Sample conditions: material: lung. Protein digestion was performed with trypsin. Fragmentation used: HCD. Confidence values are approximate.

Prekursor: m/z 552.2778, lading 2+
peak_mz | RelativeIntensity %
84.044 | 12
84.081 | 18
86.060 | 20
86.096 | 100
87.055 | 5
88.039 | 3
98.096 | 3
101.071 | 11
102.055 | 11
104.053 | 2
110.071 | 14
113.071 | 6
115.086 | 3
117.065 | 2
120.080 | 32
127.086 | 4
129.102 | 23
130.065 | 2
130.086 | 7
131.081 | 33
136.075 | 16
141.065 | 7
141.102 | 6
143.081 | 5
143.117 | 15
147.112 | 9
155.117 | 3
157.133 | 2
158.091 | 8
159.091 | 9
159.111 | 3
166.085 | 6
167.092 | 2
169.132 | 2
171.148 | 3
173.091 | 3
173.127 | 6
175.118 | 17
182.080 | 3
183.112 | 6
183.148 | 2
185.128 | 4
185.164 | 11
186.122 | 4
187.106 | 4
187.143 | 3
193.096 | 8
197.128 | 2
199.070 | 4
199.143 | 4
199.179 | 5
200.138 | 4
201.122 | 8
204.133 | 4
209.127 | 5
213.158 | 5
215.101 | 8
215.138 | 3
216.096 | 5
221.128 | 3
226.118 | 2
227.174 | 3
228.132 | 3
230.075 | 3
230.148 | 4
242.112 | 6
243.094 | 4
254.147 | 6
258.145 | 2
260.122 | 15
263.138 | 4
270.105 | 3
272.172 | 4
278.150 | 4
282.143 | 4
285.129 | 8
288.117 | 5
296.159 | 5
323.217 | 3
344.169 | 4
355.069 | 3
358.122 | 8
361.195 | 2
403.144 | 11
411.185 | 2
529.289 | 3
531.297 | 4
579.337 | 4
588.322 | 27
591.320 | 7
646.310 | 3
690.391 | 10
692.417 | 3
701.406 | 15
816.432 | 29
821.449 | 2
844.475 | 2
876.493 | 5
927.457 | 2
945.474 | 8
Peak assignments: immonium E-H2O 84.044; immonium L/I 86.096; immonium D 88.039; immonium E 102.055; a1 131.081; y1-NH3 158.091; immonium W 159.091; y1 175.118; int IGG 228.132; a2 260.122; b2-H2O 270.105; b2 288.117; y2-NH3 344.169; y2 361.195; b3 403.144; y4 531.297; y5 588.322; y6 701.406; y7 816.432; y8-H2O 927.457; y8 945.474
Peptide matches: {"[Carbamidomethyl]-TEDIGGLWR": "85%"}
Modified residues: carbamidomethylation on the N-terminus
Precursor mass error: +0.3 ppm
Bonds covered: 7 of 8
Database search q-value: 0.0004
Order taken from the database: G6-L7